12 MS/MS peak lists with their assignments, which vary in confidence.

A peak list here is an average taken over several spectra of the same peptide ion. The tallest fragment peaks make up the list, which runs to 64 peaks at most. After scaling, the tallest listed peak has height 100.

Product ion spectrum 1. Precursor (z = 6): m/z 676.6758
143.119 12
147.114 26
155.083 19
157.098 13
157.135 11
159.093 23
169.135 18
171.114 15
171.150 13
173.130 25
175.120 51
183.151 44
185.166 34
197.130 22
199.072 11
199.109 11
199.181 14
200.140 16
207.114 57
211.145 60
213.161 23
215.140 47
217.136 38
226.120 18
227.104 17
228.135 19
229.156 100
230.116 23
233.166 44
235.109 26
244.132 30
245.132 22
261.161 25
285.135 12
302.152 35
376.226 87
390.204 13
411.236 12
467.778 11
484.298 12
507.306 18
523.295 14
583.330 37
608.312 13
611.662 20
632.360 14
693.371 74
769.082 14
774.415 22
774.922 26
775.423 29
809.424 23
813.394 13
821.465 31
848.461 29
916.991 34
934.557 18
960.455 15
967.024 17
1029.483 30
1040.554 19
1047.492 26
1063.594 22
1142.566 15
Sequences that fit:
1. IFETNHAFSIESDSGVELFVHFGIDTVELKGEGFKR	90%
Molecular formula: C185H276N46O57; Organism: Escherichia coli; Order taken from the database: I1-F2, T4-A7, I10-V16, E17-V20, G23-D25, T26-V27, G31-E32, G33-K35
Marked peaks: [(175.120, "y1"), (507.306, "y4"), (693.371, "y6"), (821.465, "y7"), (411.236, "y7^2+"), (934.557, "y8"), (467.778, "y8^2+"), (1063.594, "y9"), (632.360, "y11^2+"), (774.922, "y14^2+"), (848.461, "y15^2+"), (916.991, "y16^2+"), (611.662, "y16^3+"), (774.415, "y20^3+"), (261.161, "b2"), (390.204, "b3"), (813.394, "b7"), (960.455, "b8"), (1047.492, "b9"), (217.136, "y3-17^2+"), (523.295, "y9-18^2+"), (1029.483, "b9-18"), (1142.566, "b10-18"), (233.166, "a2"), (226.120, "internal SGV-18"), (244.132, "internal SGV"), (775.423, "y14^2+ M+1")]

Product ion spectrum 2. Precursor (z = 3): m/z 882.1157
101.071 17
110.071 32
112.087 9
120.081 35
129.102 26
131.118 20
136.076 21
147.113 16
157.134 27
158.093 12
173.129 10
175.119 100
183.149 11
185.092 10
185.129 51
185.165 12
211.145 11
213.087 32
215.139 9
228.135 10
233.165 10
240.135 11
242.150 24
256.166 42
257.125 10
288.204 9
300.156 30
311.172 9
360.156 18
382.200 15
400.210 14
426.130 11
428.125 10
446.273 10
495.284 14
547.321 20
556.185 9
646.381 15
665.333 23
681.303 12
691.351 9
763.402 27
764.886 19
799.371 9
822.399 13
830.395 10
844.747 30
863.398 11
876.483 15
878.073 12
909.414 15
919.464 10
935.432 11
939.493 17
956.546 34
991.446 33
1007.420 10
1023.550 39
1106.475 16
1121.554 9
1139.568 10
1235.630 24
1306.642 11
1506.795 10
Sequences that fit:
1. IQQQQDIDNGRLPDFISETASIR	90%
Molecular formula: C112H182N34O40; Order taken from the database: I1-Q2, Q3-L12, P13-D14, S17-E18, A20-S21
Marked peaks: [(175.119, "y1"), (288.204, "y2"), (446.273, "y4"), (547.321, "y5"), (763.402, "y7"), (382.200, "y7^2+"), (876.483, "y8"), (1023.550, "y9"), (1235.630, "y11"), (242.150, "b2"), (158.093, "y1-17"), (1121.554, "y10-17"), (360.156, "internal PDF"), (101.071, "Imm-Q"), (112.087, "Imm-R-17"), (120.081, "Imm-F")]

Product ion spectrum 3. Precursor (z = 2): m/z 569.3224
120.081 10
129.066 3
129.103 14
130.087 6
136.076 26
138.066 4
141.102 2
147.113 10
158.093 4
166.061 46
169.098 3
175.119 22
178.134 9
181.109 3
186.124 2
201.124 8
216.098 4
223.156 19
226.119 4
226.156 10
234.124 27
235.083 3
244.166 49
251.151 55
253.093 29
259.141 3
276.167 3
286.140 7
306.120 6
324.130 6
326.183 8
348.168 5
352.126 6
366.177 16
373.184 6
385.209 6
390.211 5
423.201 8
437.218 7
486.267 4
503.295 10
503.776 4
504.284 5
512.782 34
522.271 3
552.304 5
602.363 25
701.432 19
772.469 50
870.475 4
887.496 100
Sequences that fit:
1. IHDAVVINTR	99%
Molecular formula: C49H84N16O15; Order taken from the database: none
Marked peaks: [(175.119, "y1"), (276.167, "y2"), (390.211, "y3"), (503.295, "y4"), (602.363, "y5"), (701.432, "y6"), (772.469, "y7"), (887.496, "y8"), (512.782, "y9^2+"), (251.151, "b2"), (366.177, "b3"), (437.218, "b4"), (158.093, "y1-17"), (259.141, "y2-17"), (373.184, "y3-17"), (486.267, "y4-17"), (870.475, "y8-17"), (503.776, "y9-18^2+"), (348.168, "b3-18"), (223.156, "a2"), (216.098, "internal NT"), (253.093, "internal HD"), (286.140, "internal DAV"), (324.130, "internal HDA"), (385.209, "internal DAVV"), (423.201, "internal HDAV"), (504.284, "y9-18^2+ M+1")]

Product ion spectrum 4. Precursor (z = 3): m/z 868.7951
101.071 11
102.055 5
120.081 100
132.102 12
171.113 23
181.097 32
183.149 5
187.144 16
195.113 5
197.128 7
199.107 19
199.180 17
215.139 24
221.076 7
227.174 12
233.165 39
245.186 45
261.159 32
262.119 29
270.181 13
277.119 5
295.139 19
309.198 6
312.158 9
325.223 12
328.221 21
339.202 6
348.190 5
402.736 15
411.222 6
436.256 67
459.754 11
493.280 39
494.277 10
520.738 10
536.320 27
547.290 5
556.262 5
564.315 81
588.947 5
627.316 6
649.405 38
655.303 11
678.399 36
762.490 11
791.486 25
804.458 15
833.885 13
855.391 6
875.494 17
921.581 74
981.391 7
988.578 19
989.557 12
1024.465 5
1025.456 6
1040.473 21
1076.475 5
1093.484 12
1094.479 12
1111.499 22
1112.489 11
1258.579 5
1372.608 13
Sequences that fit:
1. IFSGSYAENAAFNPTLPPLQGALIL	90%
Molecular formula: C122H186N28O35; Organism: Escherichia coli; Order taken from the database: I1-F2, G4-Y6, A7-E8, N9-A10, P14-L16, P17-L23
Marked peaks: [(132.102, "y1"), (245.186, "y2"), (921.581, "y9"), (261.159, "b2"), (348.190, "b3"), (655.303, "b6"), (855.391, "b8"), (1040.473, "b10"), (1111.499, "b11"), (1258.579, "b12"), (1372.608, "b13"), (227.174, "y2-18"), (1093.484, "b11-18"), (1094.479, "b11-17"), (233.165, "a2"), (627.316, "a6"), (339.202, "internal PLQ"), (436.256, "internal PPLQ"), (493.280, "internal PPLQG"), (564.315, "internal PPLQGA"), (101.071, "Imm-Q"), (102.055, "Imm-E"), (120.081, "Imm-F"), (494.277, "internal PPLQG M+1"), (1112.489, "b11 M+1")]

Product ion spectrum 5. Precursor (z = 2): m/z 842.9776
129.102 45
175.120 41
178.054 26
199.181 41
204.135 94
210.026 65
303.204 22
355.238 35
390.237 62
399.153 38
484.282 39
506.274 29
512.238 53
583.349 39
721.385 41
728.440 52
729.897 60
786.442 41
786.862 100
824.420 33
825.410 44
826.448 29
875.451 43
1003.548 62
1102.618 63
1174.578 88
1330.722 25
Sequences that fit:
1. ILQEVVKEQEVSVGK	99%
Molecular formula: C74H129N19O25; Order taken from the database: E8-V11, G14-K15
Marked peaks: [(204.135, "y2"), (303.204, "y3"), (390.237, "y4"), (875.451, "y8"), (1003.548, "y9"), (1102.618, "y10"), (1330.722, "y12"), (729.897, "y13^2+"), (786.442, "y14^2+"), (355.238, "b3"), (484.282, "b4"), (583.349, "b5"), (129.102, "y1-18"), (721.385, "y13-17^2+"), (199.181, "a2")]

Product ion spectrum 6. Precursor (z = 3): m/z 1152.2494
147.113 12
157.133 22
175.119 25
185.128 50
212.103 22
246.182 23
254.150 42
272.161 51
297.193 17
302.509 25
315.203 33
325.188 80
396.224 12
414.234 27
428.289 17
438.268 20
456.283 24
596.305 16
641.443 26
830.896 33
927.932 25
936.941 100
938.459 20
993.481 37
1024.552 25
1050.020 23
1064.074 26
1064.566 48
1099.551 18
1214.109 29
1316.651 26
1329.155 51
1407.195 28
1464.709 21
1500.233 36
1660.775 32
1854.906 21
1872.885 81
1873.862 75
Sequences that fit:
1. IASAIADGVTETQVLLPDGASEHDYSLRPSDVK	99%
Molecular formula: C149H240N40O54; Order taken from the database: I1-A2, A4-I5, G8-V9, T10-E11, T12-Q13, P17-D18, G19-E22, H23-D24, Y25-D31
Marked peaks: [(147.113, "y1"), (246.182, "y2"), (1064.566, "y9"), (1316.651, "y11"), (1660.775, "y15"), (830.896, "y15^2+"), (1872.885, "y17"), (936.941, "y17^2+"), (993.481, "y18^2+"), (1050.020, "y19^2+"), (1099.551, "y20^2+"), (1214.109, "y22^2+"), (1329.155, "y24^2+"), (1407.195, "y26^2+"), (1464.709, "y27^2+"), (1500.233, "y28^2+"), (185.128, "b2"), (272.161, "b3"), (456.283, "b5"), (927.932, "y17-18^2+"), (254.150, "b3-18"), (325.188, "b4-18"), (438.268, "b5-18"), (157.133, "a2"), (428.289, "a5"), (1873.862, "y17 M+1")]

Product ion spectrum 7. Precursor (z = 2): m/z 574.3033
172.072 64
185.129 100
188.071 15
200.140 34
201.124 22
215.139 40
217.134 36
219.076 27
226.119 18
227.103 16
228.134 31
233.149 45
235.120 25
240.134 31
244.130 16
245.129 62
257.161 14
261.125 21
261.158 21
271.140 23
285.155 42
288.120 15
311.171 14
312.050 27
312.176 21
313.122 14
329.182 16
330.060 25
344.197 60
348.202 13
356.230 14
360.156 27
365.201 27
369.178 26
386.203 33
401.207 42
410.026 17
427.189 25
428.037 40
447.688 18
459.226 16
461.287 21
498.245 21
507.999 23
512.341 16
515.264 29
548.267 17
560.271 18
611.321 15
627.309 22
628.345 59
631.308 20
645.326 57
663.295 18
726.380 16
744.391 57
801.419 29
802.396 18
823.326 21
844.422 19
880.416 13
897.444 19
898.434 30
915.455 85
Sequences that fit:
1. IATDPFVGNLT	99%
Molecular formula: C52H82N12O17; Organism: Escherichia coli; Order taken from the database: I1-A2, T3-D4, L10-T11
Marked peaks: [(233.149, "y2"), (185.129, "b2"), (401.207, "b4"), (498.245, "b5"), (645.326, "b6"), (744.391, "b7"), (801.419, "b8"), (915.455, "b9"), (215.139, "y2-18"), (329.182, "y3-18"), (386.203, "y4-18"), (844.422, "y8-18"), (627.309, "b6-18"), (726.380, "b7-18"), (897.444, "b9-18"), (898.434, "b9-17"), (271.140, "internal VGN"), (285.155, "internal GNL"), (288.120, "internal ATD"), (344.197, "internal PFV"), (360.156, "internal DPF"), (459.226, "internal DPFV"), (515.264, "internal PFVGN"), (628.345, "internal PFVGNL")]

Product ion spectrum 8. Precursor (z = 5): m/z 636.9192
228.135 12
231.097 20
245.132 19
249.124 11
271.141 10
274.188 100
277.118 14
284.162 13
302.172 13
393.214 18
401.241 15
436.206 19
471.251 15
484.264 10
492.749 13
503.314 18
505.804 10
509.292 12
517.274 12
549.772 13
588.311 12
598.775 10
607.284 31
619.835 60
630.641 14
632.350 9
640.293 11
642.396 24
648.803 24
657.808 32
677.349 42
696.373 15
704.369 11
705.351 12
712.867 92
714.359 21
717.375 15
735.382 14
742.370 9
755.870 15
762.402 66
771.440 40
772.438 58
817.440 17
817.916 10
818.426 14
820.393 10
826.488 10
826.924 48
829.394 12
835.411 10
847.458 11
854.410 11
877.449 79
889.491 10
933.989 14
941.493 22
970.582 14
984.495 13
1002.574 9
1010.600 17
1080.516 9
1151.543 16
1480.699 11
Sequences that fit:
1. KFAHSN(+0.98)GQLNDTLTEVADGTLRDLGHDVR	95%
Molecular formula: C134H214N42O48; Organism: Escherichia coli; Order taken from the database: K1-H4, S5-Q8, G19-R22, D23-D27, V28-R29
Marked peaks: [(274.188, "y2"), (271.141, "y7^3+"), (619.835, "y11^2+"), (677.349, "y12^2+"), (712.867, "y13^2+"), (762.402, "y14^2+"), (826.924, "y15^2+"), (877.449, "y16^2+"), (933.989, "y17^2+"), (484.264, "b4"), (436.206, "b8^2+"), (984.495, "b9"), (492.749, "b9^2+"), (549.772, "b10^2+"), (607.284, "b11^2+"), (657.808, "b12^2+"), (829.394, "b15^2+"), (817.916, "y15-18^2+"), (1080.516, "b10-18"), (598.775, "b11-17^2+"), (648.803, "b12-18^2+"), (705.351, "b13-18^2+"), (755.870, "b14-18^2+"), (820.393, "b15-18^2+"), (228.135, "internal LN"), (231.097, "internal TE"), (818.426, "y15-18^2+ M+1")]

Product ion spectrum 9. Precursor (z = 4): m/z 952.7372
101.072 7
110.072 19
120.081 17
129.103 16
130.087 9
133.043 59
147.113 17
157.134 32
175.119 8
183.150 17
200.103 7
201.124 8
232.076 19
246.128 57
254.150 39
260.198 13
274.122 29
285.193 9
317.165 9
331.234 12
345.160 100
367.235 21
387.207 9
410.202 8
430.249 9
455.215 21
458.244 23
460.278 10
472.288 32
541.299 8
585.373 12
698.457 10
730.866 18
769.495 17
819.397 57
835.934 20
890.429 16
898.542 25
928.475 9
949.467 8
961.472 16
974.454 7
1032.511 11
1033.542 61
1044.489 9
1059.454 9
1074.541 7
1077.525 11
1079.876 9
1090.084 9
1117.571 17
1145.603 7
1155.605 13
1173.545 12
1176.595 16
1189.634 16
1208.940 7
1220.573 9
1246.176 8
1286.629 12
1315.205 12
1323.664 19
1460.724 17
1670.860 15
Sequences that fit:
1. IAC(+57.02)IIEADMYHLAQIPLGQPIHFVQC(+57.02)SLEEALK	98%
Molecular formula: C171H271N43O49S3; Organism: Escherichia coli; Order taken from the database: I1-C3, E6-H11, A13-Q14, P16-L17, G18-Q19, P20-I21, C26-E29
Marked peaks: [(147.113, "y1"), (260.198, "y2"), (331.234, "y3"), (460.278, "y4"), (949.467, "y8"), (1077.525, "y9"), (1176.595, "y10"), (1323.664, "y11"), (1460.724, "y12"), (730.866, "y12^2+"), (1670.860, "y14"), (835.934, "y14^2+"), (928.475, "y16^2+"), (1033.542, "y18^2+"), (1090.084, "y19^2+"), (1189.634, "y21^2+"), (1246.176, "y22^2+"), (1079.876, "y28^3+"), (1117.571, "y29^3+"), (345.160, "b3"), (458.244, "b4"), (129.103, "y1-18"), (130.087, "y1-17"), (1145.603, "y20-17^2+"), (157.134, "a2"), (317.165, "a3"), (430.249, "a4"), (200.103, "internal AQ"), (201.124, "internal SL"), (232.076, "internal AC(+57.02)"), (246.128, "internal C(+57.02)I-28"), (274.122, "internal C(+57.02)I"), (387.207, "internal C(+57.02)II"), (101.072, "Imm-Q"), (110.072, "Imm-H"), (120.081, "Imm-F"), (133.043, "Imm-C(cam)")]

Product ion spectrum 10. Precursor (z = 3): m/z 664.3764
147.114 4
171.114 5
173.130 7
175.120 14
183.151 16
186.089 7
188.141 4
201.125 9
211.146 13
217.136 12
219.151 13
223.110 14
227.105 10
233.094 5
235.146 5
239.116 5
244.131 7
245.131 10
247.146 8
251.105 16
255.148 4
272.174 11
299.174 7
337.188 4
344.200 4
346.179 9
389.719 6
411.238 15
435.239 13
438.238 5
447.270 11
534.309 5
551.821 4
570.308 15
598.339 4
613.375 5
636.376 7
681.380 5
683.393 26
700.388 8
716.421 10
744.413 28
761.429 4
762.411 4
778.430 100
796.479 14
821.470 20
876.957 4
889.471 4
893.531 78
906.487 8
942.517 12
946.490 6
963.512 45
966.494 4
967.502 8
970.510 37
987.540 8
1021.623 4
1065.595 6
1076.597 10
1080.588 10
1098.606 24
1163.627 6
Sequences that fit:
1. ILRETMPEKPLLFTFR	99%
Molecular formula: C93H151N23O23S; Organism: Escherichia coli; Order taken from the database: I1-T5, P7-E8, F13-F15
Marked peaks: [(175.120, "y1"), (570.308, "y4"), (683.393, "y5"), (796.479, "y6"), (893.531, "y7"), (447.270, "y7^2+"), (1021.623, "y8"), (613.375, "b5"), (744.413, "b6"), (970.510, "b8"), (1098.606, "b9"), (598.339, "b10^2+"), (681.380, "y11-17^2+"), (1080.588, "b9-18"), (716.421, "a6"), (942.517, "a8"), (183.151, "internal PL-28"), (211.146, "internal PL"), (227.105, "internal PE"), (233.094, "internal TM")]

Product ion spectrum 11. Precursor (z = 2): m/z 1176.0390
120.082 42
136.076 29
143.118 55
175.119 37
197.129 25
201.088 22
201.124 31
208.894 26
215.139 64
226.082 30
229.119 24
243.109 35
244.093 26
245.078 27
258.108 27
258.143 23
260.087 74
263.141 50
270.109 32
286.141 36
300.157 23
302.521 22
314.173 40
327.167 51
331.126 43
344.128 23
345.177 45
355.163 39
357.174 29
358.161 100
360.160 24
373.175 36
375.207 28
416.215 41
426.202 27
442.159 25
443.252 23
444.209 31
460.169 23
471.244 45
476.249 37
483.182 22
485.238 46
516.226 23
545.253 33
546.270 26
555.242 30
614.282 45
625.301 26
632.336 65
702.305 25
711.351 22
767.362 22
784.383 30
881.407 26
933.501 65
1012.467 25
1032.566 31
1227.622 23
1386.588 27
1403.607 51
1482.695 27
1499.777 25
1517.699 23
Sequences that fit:
1. IENQEGLNNFDEILEASDGIM	90%
Molecular formula: C99H155N25O39S; Organism: Escherichia coli; Order taken from the database: I1-N3, G6-L7, F10-E12, I13-G19, I20-M21
Marked peaks: [(263.141, "y2"), (357.174, "b3"), (485.238, "b4"), (614.282, "b5"), (784.383, "b7"), (1012.467, "b9"), (1403.607, "b12"), (767.362, "b7-17"), (881.407, "b8-17"), (1386.588, "b12-17"), (215.139, "a2"), (260.087, "internal SDG"), (286.141, "internal DGI"), (300.157, "internal EGL"), (314.173, "internal LEA"), (331.126, "internal ASDG"), (358.161, "internal DEI"), (373.175, "internal SDGI"), (471.244, "internal DEIL"), (120.082, "Imm-F")]

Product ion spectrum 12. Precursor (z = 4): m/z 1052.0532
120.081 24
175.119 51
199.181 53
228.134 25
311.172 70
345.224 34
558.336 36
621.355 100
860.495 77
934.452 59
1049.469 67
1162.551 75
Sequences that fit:
1. INPHIAITPVNALLDDAELAALIAEHDLVLDC(+57.02)TDNVAVR	60%
2. something else	40%
Marked peaks: [(175.119, "y1"), (345.224, "y3"), (558.336, "y5"), (934.452, "y8"), (1049.469, "y9"), (1162.551, "y10"), (228.134, "b2"), (860.495, "b8"), (621.355, "b12^2+"), (311.172, "internal PVN")]

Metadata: The sample was obtained from Escherichia coli. MS/MS fragmentation: HCD.